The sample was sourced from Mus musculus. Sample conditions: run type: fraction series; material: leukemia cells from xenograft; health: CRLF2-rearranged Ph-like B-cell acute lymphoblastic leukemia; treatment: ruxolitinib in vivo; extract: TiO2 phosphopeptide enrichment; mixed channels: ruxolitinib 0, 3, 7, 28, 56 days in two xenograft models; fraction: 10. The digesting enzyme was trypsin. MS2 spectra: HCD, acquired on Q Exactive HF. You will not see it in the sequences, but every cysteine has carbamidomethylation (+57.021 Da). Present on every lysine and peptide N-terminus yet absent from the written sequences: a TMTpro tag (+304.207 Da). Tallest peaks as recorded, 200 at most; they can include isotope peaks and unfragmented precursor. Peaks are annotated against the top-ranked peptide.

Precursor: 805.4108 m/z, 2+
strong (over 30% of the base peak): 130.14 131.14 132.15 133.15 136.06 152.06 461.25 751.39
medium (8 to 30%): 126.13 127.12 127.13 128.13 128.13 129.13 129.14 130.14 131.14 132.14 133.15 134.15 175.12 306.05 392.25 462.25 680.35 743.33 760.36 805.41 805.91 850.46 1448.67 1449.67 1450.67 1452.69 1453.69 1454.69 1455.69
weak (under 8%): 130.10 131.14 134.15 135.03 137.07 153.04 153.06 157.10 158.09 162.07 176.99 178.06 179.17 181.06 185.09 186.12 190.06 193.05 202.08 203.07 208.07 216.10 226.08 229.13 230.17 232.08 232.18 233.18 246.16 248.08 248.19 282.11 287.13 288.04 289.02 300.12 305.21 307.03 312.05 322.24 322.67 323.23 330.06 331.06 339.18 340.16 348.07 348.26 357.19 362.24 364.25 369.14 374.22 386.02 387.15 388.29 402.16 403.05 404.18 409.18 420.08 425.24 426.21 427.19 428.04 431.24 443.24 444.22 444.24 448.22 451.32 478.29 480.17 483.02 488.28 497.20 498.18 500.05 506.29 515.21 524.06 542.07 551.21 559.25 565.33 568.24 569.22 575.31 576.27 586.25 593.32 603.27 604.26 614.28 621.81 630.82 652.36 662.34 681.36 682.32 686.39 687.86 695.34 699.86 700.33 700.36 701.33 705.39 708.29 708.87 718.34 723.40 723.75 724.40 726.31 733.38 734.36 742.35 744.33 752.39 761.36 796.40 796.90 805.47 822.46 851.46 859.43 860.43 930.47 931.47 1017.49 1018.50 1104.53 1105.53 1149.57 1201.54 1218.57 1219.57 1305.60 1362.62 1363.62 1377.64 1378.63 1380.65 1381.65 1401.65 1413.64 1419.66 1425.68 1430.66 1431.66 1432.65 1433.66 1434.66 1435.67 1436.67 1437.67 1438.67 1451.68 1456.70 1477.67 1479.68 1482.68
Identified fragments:
| m/z | ion |
|---|---|
| 126.13 | reporter ion |
| 127.12 | reporter ion |
| 127.13 | reporter ion |
| 128.13 | reporter ion |
| 128.13 | reporter ion |
| 129.13 | reporter ion |
| 129.14 | reporter ion |
| 130.14 | reporter ion |
| 130.14 | reporter ion |
| 131.14 | reporter ion |
| 131.14 | reporter ion |
| 131.14 | reporter ion |
| 132.14 | reporter ion |
| 132.15 | reporter ion |
| 133.15 | reporter ion |
| 133.15 | reporter ion |
| 134.15 | reporter ion |
| 134.15 | reporter ion |
| 157.10 | int PS-CO |
| 158.09 | y1-NH3 |
| 175.12 | y1 |
| 185.09 | int PS |
| 202.08 | int NS |
| 203.07 | int SD |
| 216.10 | int SQ |
| 229.13 | y2-NH3 |
| 246.16 | y2 |
| 282.11 | int PSD-H2O |
| 287.13 | int SQA |
| 300.12 | int PSD |
| 305.21 | tag ion |
| 357.19 | y3-NH3 |
| 364.25 | a1 |
| 374.22 | y3 |
| 387.15 | int PSDS |
| 392.25 | b1 |
| 402.16 | int DSQA |
| 443.24 | y4-H2O |
| 444.22 | y4-NH3 |
| 444.24 | y4-H2O isotope |
| 461.25 | y4 |
| 462.25 | y4 isotope |
| 478.29 | a2 |
| 488.28 | b2-H2O |
| 506.29 | b2 |
| 515.21 | int PSDSQ |
| 559.25 | y5-NH3 |
| 565.33 | a3 |
| 575.31 | b3-H2O |
| 576.27 | y5 |
| 586.25 | int PSDSQA |
| 593.32 | b3 |
| 652.36 | a4 |
| 662.34 | b4-H2O |
| 680.35 | b4 |
| 681.36 | b4 isotope |
| 723.40 | a5 |
| 724.40 | a5 isotope |
| 733.38 | b5-H2O |
| 734.36 | b5-NH3 |
| 742.35 | y7-H2O |
| 743.33 | y7-NH3 |
| 744.33 | y7-NH3 isotope |
| 751.39 | b5 |
| 752.39 | b5 isotope |
| 760.36 | y7 |
| 761.36 | y7 isotope |
| 796.40 | precursor-H2O++ |
| 796.90 | precursor-H2O++ isotope |
| 805.41 | precursor++ |
| 805.91 | precursor++ isotope |
| 822.46 | a6 |
| 850.46 | b6 |
| 851.46 | b6 isotope |
| 859.43 | y8 |
| 860.43 | y8 isotope |
| 930.47 | y9 |
| 931.47 | y9 isotope |
| 1017.49 | y10 |
| 1018.50 | y10 isotope |
| 1104.53 | y11 |
| 1105.53 | y11 isotope |
| 1149.57 | b9 |
| 1201.54 | y12-NH3 |
| 1218.57 | y12 |
| 1219.57 | y12 isotope |
Top candidate: SNSSAVPSDSQAR
P(correct): 0.99
Error: +2.6 ppm; Matched intensity: 67%; Cleavages seen: 11 of 12; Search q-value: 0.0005; Protein's organism: Mus musculus; Measured neutral mass: 1608.807 Da